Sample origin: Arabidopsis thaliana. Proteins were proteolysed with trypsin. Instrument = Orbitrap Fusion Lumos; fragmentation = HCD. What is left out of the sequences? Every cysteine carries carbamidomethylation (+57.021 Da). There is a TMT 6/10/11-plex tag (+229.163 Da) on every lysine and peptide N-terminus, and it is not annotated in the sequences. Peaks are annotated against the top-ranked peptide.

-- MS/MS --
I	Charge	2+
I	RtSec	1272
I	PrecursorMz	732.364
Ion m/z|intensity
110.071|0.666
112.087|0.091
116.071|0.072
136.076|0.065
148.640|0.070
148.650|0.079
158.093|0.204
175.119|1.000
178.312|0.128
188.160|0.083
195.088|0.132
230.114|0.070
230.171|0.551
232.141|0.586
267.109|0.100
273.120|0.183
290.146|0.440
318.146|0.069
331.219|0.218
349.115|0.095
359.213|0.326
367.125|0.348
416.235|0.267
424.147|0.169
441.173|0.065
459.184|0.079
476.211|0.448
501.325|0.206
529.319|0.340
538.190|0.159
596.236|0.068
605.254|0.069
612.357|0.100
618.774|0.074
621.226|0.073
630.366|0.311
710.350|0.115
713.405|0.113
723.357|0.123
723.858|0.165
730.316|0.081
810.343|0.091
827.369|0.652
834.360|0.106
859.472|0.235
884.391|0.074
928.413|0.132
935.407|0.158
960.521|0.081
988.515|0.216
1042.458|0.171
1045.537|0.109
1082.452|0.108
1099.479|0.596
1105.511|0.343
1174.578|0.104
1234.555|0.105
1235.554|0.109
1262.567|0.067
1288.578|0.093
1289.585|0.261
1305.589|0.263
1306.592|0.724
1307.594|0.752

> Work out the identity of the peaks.
* 175.119 = y1
* 230.171 = whole tag
* 476.211 = y4
* 290.146 = y2
* 1105.511 = y10
* 529.319 = b3
* 359.213 = b1
* 630.366 = b4
* 416.235 = b2
* 859.472 = b6
* 331.219 = a1
* 988.515 = b7
* 501.325 = a3
* 158.093 = y1-NH3
* 273.120 = y2-NH3
* 723.858 = parent-H2O²⁺ M+1
* 935.407 = y8
* 723.357 = parent-H2O²⁺
* 713.405 = b5-H2O
* 1045.537 = b8
* 834.360 = y7
* 1174.578 = b9
* 612.357 = b4-H2O
* 112.087 = imm R-NH3
* 960.521 = a7
* 459.184 = y4-NH3
* 230.114 = int(TQ)
* 605.254 = y5

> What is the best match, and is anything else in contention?
EGLTTQEGEDR
Match probability: 0.99